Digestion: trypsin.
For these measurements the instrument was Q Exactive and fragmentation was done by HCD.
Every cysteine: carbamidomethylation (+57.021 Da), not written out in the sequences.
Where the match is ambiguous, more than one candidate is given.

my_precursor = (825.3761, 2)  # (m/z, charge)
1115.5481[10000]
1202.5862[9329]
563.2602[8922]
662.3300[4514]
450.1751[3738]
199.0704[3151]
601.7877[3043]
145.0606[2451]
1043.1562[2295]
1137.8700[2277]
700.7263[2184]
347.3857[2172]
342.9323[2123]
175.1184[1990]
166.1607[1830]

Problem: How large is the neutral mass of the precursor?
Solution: Neutral mass = 2 × (m/z − 1.00728) = 1648.738 Da.

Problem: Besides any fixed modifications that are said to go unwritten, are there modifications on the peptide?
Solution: No.

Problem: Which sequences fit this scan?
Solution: SGSSESPNEIVLCDR
Reliability: 0.99

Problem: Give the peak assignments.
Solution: 175.1184: y1 +R, 450.1751: y3 +CD, 563.2602: y4 +L, 662.3300: y5 +V, 1115.5481: y9, 1202.5862: y10 +S, 145.0606: b2 +SG